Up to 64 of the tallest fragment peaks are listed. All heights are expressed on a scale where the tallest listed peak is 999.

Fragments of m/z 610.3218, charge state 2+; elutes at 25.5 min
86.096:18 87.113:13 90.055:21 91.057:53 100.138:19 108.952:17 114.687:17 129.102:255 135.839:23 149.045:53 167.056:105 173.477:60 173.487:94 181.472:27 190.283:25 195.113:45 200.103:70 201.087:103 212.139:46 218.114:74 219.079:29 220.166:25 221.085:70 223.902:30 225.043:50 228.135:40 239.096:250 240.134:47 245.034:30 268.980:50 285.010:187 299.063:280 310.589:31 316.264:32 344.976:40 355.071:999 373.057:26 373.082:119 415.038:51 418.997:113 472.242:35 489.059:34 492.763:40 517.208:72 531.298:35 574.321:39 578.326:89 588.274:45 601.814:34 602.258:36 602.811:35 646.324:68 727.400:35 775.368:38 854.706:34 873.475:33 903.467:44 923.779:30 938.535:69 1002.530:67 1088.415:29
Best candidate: KM(ox)AAIDEKVQA (prob. 90%)
Mods: oxidation on M2
Elemental formula: C51H90N14O18S
Monoisotopic mass: 1218.6278 Da
Bond coverage: 7 of 10
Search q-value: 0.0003
Observed mass: 1218.629 Da
Order not shown by the fragments: K1-A3, A4-I5
Fragment matches:
90.055	y_1
218.114	y_2
574.321	y_5
873.475	y_8
531.298	b_5
646.324	b_6
775.368	b_7
903.467	b_8
1002.530	b_9
200.103	y_2-H2O
201.087	y_2-NH3
212.139	b_2-CH4SO
938.535	b_9-CH4SO
492.763	b_9-H2O++
578.326	precursor-CH4SO++
601.814	precursor-NH3++
86.096	Imm-L/I

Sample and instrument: Sample species: Homo sapiens. Recorded for this sample: run type: fraction series; strain: SK-N-MC expressing HLA-A*02:01; material: cells; health: Ewing sarcoma; treatment: interferon gamma; dose: 100 IU/mL; time: 24 h; extract: HLA class I peptides (bb7.2 immunoprecipitation); fraction: 2. The analysis was done without digesting the sample with a protease. The fragmentation method was HCD, and the measurements were made on Orbitrap Fusion.